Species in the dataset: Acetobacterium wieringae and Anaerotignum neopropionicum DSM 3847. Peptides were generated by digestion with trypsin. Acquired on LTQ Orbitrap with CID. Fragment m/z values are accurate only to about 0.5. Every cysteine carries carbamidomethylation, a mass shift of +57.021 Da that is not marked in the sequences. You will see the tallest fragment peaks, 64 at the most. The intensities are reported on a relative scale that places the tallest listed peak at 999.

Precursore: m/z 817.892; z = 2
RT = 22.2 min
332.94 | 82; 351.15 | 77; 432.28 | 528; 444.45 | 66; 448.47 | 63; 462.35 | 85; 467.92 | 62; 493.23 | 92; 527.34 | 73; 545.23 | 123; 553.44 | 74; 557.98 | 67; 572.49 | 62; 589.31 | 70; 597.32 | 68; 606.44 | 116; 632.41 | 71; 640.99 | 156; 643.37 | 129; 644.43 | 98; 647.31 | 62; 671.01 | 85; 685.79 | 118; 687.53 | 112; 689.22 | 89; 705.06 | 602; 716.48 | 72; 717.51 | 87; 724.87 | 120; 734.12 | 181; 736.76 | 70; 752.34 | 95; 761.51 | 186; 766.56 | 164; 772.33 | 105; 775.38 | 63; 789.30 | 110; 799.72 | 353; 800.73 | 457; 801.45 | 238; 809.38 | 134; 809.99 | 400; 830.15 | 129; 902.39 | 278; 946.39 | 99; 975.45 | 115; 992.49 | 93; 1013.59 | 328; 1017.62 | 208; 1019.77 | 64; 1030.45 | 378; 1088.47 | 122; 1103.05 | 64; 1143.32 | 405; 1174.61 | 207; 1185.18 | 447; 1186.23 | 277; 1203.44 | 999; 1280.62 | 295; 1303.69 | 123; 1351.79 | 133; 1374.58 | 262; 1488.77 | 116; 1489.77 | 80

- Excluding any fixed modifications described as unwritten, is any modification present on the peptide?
  None.

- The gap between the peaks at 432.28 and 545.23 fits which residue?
  Gap 112.95: leucine or isoleucine (L/I), residue mass 113.08.

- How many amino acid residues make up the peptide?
  A total of 16 residues.

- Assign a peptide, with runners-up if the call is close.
  DACSIAAGNTEIPSTK [firm, 99%]

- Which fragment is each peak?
  1203.44 = b12, 432.28 = y4, 1017.62 = y10, 545.23 = y5, 1088.47 = y11, 724.87 = y14^2+, 1488.77 = b15, 946.39 = y9, 689.22 = b7, 1489.77 = b15 isotope, 527.34 = y5-H2O, 775.38 = y7

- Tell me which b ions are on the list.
  b7, b12 and b15.

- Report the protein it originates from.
  Imidazoleglycerol-phosphate dehydratase (hisB, A0A1F2PHV4, Acetobacterium wieringae), residues 176 to 191.